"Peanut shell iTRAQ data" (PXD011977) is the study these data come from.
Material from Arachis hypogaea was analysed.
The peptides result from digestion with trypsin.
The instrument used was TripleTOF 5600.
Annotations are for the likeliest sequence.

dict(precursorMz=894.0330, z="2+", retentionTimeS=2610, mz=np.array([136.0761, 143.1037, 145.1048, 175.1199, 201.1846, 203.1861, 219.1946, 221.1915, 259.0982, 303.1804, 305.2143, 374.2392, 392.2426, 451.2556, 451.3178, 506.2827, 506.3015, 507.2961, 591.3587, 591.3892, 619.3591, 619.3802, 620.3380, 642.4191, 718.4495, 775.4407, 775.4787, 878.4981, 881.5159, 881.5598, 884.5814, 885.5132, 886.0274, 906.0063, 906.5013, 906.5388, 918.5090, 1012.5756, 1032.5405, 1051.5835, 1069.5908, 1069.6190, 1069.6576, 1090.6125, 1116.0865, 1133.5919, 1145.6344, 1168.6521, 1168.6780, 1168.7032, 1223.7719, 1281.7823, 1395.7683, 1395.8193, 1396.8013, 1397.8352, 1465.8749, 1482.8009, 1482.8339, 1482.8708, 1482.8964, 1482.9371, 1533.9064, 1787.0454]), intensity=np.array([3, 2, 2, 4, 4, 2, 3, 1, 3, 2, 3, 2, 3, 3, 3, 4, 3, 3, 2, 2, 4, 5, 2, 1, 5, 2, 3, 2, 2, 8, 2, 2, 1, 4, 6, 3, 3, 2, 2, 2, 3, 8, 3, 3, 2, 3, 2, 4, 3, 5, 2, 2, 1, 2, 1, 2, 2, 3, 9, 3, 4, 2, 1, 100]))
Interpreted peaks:
- y1, 175.1199
- y2, 303.1804
- y5, 642.4191
- y8, 881.5598
- y10, 1069.6190
- y11, 1168.6780
- y12, 1281.7823
- y13, 1395.8193
- b1, 392.2426
- b2, 506.2827
- b3, 619.3802
- b4, 718.4495
- b6, 906.5013
- b9, 1145.6344
- p-NH3²⁺, 885.5132
- tag ion, 305.2143
Proposed sequence: [iTRAQ8plex]-SNIVGMPAALLLQR
Match confidence: 0.99
Close rivals: nothing close
Modifications: an iTRAQ 8-plex tag on the N-terminus
Share of listed intensity explained: 21%
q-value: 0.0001
Precursor neutral mass: 1786.051 Da
Order not fixed by the main ion series: G5-M6, P7-A9